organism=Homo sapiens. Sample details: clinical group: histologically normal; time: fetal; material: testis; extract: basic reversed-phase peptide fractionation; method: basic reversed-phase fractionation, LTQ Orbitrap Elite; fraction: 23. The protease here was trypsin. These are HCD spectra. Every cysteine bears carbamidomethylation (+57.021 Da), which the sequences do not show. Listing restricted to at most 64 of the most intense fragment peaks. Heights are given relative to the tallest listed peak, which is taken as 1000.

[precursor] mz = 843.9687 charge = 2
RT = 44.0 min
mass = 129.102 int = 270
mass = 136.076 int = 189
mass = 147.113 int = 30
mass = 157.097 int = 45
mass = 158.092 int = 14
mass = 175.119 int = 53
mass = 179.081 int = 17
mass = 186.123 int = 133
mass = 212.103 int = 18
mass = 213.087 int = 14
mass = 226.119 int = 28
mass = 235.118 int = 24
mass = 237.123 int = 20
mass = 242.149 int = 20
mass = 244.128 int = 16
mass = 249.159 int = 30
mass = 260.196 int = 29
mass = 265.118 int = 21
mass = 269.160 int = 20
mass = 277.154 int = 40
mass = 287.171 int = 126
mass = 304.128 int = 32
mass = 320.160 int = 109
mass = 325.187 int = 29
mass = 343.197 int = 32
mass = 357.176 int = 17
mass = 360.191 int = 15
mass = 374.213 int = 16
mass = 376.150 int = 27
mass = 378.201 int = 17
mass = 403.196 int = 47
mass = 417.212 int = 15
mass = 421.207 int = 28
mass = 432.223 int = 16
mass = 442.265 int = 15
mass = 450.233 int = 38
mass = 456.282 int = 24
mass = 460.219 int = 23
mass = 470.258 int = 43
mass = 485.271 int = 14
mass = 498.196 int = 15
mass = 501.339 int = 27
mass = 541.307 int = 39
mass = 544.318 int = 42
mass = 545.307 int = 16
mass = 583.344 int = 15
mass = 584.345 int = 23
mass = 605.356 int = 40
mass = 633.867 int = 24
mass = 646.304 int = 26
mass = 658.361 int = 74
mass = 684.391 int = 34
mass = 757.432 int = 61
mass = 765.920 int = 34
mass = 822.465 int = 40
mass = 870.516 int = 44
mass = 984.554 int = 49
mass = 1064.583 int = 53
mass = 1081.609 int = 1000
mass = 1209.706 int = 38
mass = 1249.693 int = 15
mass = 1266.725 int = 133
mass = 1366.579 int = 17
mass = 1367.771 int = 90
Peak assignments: 175.119 = y1 | 374.213 = y3 | 544.318 = y5 | 658.361 = y6 | 757.432 = y7 | 870.516 = y8 | 984.554 = y9 | 1081.609 = y10 | 541.307 = y10++ | 1209.706 = y11 | 605.356 = y11++ | 1266.725 = y12 | 633.867 = y12++ | 1367.771 = y13 | 684.391 = y13++ | 765.920 = y14++ | 157.097 = b1 | 320.160 = b2 | 421.207 = b3 | 158.092 = y1-NH3 | 1064.583 = y10-NH3 | 1249.693 = y12-NH3 | 403.196 = b3-H2O | 460.219 = b4-H2O | 129.102 = a1 | 186.123 = internal-GK | 212.103 = internal-PN | 237.123 = internal-YT-CO | 242.149 = internal-LQ | 265.118 = internal-YT | 269.160 = internal-TGK-H2O | 287.171 = internal-TGK | 325.187 = internal-PNL | 450.233 = internal-YTGK | 136.076 = immonium Y
Leading candidate: (carb)-LYTGKPNLVNGLQAR
How sure: 99%
Elemental formula: C74H123N23O22; Precursor mass error: +0.9 ppm; Share of listed intensity explained: 82%; Cleavages seen: 12 of 14; Species: Homo sapiens; Neutral mass: 1685.923 Da; Residues the ladder does not order: G11-L12, Q13-A14